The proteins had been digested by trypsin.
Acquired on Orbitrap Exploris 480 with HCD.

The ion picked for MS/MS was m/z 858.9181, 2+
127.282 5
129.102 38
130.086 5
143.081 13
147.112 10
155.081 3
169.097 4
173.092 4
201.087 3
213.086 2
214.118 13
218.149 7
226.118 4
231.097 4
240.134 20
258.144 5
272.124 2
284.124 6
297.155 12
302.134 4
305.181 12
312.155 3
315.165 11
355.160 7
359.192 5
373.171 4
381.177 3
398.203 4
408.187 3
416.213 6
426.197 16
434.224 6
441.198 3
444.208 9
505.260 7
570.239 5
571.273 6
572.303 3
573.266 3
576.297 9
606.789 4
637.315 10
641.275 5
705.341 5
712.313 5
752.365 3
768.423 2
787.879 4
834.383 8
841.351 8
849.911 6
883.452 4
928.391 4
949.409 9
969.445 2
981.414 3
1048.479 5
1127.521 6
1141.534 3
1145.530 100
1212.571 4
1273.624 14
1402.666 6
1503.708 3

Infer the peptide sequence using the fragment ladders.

The precursor is at m/z 858.9181, its charge is 2+, and its neutral mass is 1715.822 Da.

y series, C-terminal residue first, counted from water plus a proton (19.018):
y1 147.112: +128.094 = K
y2 218.149: +71.037 = A
y3 305.181: +87.032 = S
y4 434.224: +129.043 = E
y5 505.260: +71.036 = A
y6 576.297: +71.037 = A
y7 705.341: +129.044 = E
y8 834.383: +129.042 = E
y9 949.409: +115.026 = D
y10 1048.479: +99.070 = V
y11 1145.530: +97.051 = P
y12 1273.624: +128.094 = K
y13 1402.666: +129.042 = E
y14 1503.708: +101.042 = T
Remainder from the last y ion to MH+: 213.12 = a gap, perhaps G + R, or N + V

In the b series, reading runs from the N-terminus and begins at a proton (1.007):
b2 143.081: +142.074 = maybe A + A
b3 214.118: +71.037 = A
b4 315.165: +101.047 = T
b5 444.208: +129.043 = E
b6 572.303: +128.095 = K
b8 768.423: +196.120 = a gap, perhaps P + V
b9 883.452: +115.029 = D
b11 1141.534: +258.082 = maybe E + E
b12 1212.571: +71.037 = A

From these steps alone: [142.074]ATEKPVDEEAAESAK.

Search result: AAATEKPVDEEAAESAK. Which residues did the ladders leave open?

AA weighs 142.074, for the gap of 142.074.
Whole peptide: calculated 1715.821 Da, measured 1715.822.

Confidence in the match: almost certain
Fragment ions:
y1-18	129.102
y1-17	130.086
b2	143.081
y1	147.112
AT-18 internal	155.081
AT internal	173.092
EA internal	201.087
TE-18 internal	213.086
b3	214.118
y2	218.149
TE internal	231.097
EK-18 internal	240.134
EK internal	258.144
EAA internal	272.124
ATE-18 internal	284.124
b4-18	297.155
ATE internal	302.134
y3	305.181
PVD internal	312.155
b4	315.165
TEK internal	359.192
AATE internal	373.171
y4-18	416.213
b5-18	426.197
y4	434.224
PVDE internal	441.198
b5	444.208
y5	505.260
PVDEE internal	570.239
b11^2	571.273
b6	572.303
y11^2	573.266
y6	576.297
b12^2	606.789
y12^2	637.315
PVDEEA internal	641.275
y7	705.341
y14^2	752.365
b8	768.423
y15^2	787.879
y8	834.383
precursor-18^2	849.911
b9	883.452
y9	949.409
y10	1048.479
y11-18	1127.521
b11	1141.534
y11	1145.530
b12	1212.571
y12	1273.624
y13	1402.666
y14	1503.708